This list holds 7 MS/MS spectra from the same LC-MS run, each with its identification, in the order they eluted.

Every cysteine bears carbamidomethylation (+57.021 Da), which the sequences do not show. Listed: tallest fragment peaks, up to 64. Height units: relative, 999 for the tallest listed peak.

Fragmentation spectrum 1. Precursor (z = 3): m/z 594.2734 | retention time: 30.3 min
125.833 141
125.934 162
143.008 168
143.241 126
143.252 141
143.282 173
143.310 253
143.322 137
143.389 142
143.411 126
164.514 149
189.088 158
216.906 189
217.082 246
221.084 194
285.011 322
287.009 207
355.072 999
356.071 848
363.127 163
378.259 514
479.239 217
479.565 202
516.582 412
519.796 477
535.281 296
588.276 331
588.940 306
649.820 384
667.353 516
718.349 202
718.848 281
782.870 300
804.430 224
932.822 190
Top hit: SEEHNDK(+8.01)EHSSDK(+8.01)GR(+10.01)
Confidence: 0.90
Elemental formula: C50[13C]18H107N17[15N]8O30
Calculated monoisotopic mass: 1779.7982 Da
Explained intensity: 35%
From protein: Arginine/serine-rich coiled-coil protein 2 (RSRC2, Q7L4I2)
Location: 85-99
Protein's organism: Homo sapiens
What each peak is: 378.259 is y3; 667.353 is y6; 535.281 is y9(2+); 649.820 is y11(2+); 718.349 is y12(2+); 479.239 is y12(3+); 782.870 is y13(2+); 217.082 is b2; 189.088 is a2; 588.276 is precursor-H2O(3+); 718.848 is y12(2+) isotope

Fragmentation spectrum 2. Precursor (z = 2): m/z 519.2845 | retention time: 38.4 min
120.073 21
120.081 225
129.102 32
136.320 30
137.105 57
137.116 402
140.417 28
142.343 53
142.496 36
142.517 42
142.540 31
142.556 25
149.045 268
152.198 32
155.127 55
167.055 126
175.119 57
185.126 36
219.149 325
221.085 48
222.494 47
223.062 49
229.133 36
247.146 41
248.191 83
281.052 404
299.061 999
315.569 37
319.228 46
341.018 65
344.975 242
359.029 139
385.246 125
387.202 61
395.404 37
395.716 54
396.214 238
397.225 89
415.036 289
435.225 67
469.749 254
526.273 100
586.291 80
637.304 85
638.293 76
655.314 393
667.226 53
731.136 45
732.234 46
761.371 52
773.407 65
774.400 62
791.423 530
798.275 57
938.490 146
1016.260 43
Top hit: VFK(+8.01)EENQK(+8.01)
Confidence: 0.99
Elemental formula: C33[13C]12H72N8[15N]4O15
Calculated monoisotopic mass: 1036.5524 Da
Explained intensity: 44%
From protein: Bcl-2-associated transcription factor 1 (BCLAF1, Q9NYF8)
Location: 674-681
Protein's organism: Homo sapiens
What each peak is: 155.127 is y1; 397.225 is y3; 526.273 is y4; 655.314 is y5; 791.423 is y6; 396.214 is y6(2+); 938.490 is y7; 469.749 is y7(2+); 247.146 is b2; 137.116 is y1-H2O; 637.304 is y5-H2O; 638.293 is y5-NH3; 773.407 is y6-H2O; 774.400 is y6-NH3; 229.133 is b2-H2O; 219.149 is a2; 120.081 is F immonium

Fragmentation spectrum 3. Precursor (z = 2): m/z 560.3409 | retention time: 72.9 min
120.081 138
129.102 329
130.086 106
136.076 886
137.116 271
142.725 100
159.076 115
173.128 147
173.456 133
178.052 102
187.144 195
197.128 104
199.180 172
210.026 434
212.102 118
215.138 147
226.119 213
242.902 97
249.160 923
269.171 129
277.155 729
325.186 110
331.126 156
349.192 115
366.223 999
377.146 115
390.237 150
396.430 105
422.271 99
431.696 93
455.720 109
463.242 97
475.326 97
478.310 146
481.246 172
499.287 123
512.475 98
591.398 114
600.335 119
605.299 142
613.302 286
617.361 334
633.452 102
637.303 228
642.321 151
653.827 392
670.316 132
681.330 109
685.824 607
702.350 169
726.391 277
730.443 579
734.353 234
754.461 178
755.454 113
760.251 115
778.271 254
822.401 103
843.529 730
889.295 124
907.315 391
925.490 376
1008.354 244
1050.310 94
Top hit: YLILK(+8.01)DPNK(+8.01)
Confidence: 0.99
Elemental formula: C40[13C]12H86N8[15N]4O14
Calculated monoisotopic mass: 1118.6670 Da
Explained intensity: 45%
From protein: Eukaryotic translation initiation factor 3 subunit D (EIF3D, O15371)
Location: 506-514
Protein's organism: Homo sapiens
What each peak is: 269.171 is y2; 366.223 is y3; 481.246 is y4; 617.361 is y5; 730.443 is y6; 843.529 is y7; 422.271 is y7(2+); 277.155 is b2; 390.237 is b3; 754.461 is b6; 137.116 is y1-H2O; 349.192 is y3-NH3; 463.242 is y4-H2O; 600.335 is y5-NH3; 249.160 is a2; 212.102 is int(PN); 478.310 is int(ILK(+8.01)D); 136.076 is Y immonium

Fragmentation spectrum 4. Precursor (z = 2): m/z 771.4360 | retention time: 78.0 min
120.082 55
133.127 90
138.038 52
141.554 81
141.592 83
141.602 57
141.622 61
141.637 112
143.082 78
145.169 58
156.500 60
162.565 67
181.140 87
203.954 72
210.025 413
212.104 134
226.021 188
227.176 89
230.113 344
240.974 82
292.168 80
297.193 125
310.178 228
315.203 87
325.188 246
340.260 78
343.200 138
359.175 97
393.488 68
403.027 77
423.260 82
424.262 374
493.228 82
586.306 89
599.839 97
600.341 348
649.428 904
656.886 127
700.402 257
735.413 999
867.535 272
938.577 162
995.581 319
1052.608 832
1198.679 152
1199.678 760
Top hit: AASIFGGAK(+4.03)PVDTAAR(+6.02)
Confidence: 0.99
Elemental formula: C61[13C]6H106[2H]4N20O21
Calculated monoisotopic mass: 1540.8607 Da
Explained intensity: 61%
From protein: Eukaryotic translation initiation factor 4B (EIF4B, P23588)
Location: 357-372
Protein's organism: Homo sapiens
What each peak is: 181.140 is y1; 424.262 is y4; 735.413 is y7; 867.535 is y8; 938.577 is y9; 995.581 is y10; 1052.608 is y11; 1199.678 is y12; 600.341 is y12(2+); 656.886 is y13(2+); 700.402 is y14(2+); 143.082 is b2; 230.113 is b3; 343.200 is b4; 212.104 is b3-H2O; 325.188 is b4-H2O; 586.306 is b7-H2O; 315.203 is a4; 120.082 is F immonium

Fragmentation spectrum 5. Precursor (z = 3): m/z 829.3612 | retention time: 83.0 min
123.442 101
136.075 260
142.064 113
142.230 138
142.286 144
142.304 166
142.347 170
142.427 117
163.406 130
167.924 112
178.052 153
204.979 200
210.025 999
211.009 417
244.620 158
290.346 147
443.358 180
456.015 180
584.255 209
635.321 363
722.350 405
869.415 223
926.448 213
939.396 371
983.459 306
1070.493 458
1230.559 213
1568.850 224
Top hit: QDHPSSMGVYGQESGGFSGPGENR(+6.02)
Confidence: 0.90
Elemental formula: C96[13C]6H150N32O39S
Calculated monoisotopic mass: 2485.0660 Da
Explained intensity: 38%
From protein: RNA-binding protein EWS (EWSR1, Q01844)
Location: 269-292
Protein's organism: Homo sapiens
What each peak is: 635.321 is y6; 722.350 is y7; 869.415 is y8; 926.448 is y9; 983.459 is y10; 1070.493 is y11; 939.396 is b9; 136.075 is Y immonium

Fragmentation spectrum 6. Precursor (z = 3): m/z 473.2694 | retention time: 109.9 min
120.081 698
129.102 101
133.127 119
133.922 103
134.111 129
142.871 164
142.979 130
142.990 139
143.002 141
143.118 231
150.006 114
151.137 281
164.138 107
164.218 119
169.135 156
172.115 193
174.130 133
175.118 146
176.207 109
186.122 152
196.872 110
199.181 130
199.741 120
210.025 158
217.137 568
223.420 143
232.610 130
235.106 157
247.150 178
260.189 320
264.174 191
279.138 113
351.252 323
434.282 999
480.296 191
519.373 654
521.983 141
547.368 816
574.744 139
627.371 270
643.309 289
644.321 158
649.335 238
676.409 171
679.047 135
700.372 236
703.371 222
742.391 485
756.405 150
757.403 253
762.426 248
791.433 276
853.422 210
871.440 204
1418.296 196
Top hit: TR(+6.02)LGLEDFESLK(+4.03)
Confidence: 0.99
Elemental formula: C56[13C]6H98[2H]4N16O21
Calculated monoisotopic mass: 1416.7858 Da
Explained intensity: 48%
From protein: Serine/threonine-protein kinase 38 (STK38, Q15208)
Location: 82-93
Protein's organism: Homo sapiens
What each peak is: 151.137 is y1; 351.252 is y3; 480.296 is y4; 627.371 is y5; 742.391 is y6; 871.440 is y7; 264.174 is b2; 434.282 is b4; 547.368 is b5; 676.409 is b6; 791.433 is b7; 133.127 is y1-H2O; 134.111 is y1-NH3; 853.422 is y7-H2O; 247.150 is b2-NH3; 519.373 is a5; 120.081 is F immonium

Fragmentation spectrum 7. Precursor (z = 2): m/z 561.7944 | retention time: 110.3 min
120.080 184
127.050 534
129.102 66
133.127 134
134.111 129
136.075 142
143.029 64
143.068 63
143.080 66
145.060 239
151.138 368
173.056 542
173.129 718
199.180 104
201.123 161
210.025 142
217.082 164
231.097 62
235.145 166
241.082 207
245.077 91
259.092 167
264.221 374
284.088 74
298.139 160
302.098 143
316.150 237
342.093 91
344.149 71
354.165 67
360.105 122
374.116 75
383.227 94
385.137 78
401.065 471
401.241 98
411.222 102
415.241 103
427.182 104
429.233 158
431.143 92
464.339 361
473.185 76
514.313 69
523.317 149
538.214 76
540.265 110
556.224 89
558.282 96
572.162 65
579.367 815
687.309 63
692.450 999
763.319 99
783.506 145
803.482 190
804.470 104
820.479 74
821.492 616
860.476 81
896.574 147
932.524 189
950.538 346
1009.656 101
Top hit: GDEELDSLIK(+4.03)
Confidence: 0.99
Elemental formula: C47H75[2H]4N11O20
Calculated monoisotopic mass: 1121.5754 Da
Explained intensity: 64%
What each peak is: 151.138 is y1; 264.221 is y2; 464.339 is y4; 579.367 is y5; 692.450 is y6; 821.492 is y7; 950.538 is y8; 173.056 is b2; 302.098 is b3; 431.143 is b4; 133.127 is y1-H2O; 134.111 is y1-NH3; 803.482 is y7-H2O; 804.470 is y7-NH3; 932.524 is y8-H2O; 284.088 is b3-H2O; 145.060 is a2; 173.129 is int(SL-CO); 201.123 is int(SL); 217.082 is int(DE-CO); 231.097 is int(EE-CO); 241.082 is int(EE-H2O); 245.077 is int(DE); 259.092 is int(EE); 298.139 is int(LDS-H2O); 316.150 is int(LDS); 429.233 is int(LDSL)

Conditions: Source organism: Homo sapiens. Sample details: strain: HEK293T; material: cells; extract: FLAG pull-down of PP7-tagged RNA. Enzyme used for proteolysis: trypsin. The spectra come from Orbitrap Fusion, and fragmentation was by HCD.